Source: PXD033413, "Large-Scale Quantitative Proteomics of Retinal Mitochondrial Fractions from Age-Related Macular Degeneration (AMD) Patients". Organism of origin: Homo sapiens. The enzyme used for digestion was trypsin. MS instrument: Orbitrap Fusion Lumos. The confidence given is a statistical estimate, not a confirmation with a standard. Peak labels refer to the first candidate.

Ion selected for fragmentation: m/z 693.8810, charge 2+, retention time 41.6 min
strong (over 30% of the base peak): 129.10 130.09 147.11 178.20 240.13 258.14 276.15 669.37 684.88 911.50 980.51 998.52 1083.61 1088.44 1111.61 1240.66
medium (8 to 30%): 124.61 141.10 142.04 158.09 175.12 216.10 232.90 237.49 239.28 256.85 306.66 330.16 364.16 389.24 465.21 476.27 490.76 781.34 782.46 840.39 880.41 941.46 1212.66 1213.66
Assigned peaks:
147.11 y1
276.15 y2
389.24 y3
476.27 y4
669.37 b6
782.46 b7
911.50 b8
998.52 b9
1111.61 b10
1240.66 b11
129.10 y1-H2O
130.09 y1-NH3
258.14 y2-H2O
1212.66 y11-H2O
980.51 b9-H2O
490.76 b9-H2O 2+
1083.61 a10
684.88 precursor-H2O 2+
216.10 internal TN
1213.66 y11-H2O iso1
First choice: RTPVTNLESLEK - high, 99%
Modifications: none; Calculated monoisotopic mass: 1385.7514 Da; Precursor mass error: -2.9 ppm; Explained intensity: 68%; Cleavages seen: 6 of 11; Protein: Retinol dehydrogenase 5 (RDH5, Q92781); Protein positions: 209-220; Cleavage: one end was not made by the enzyme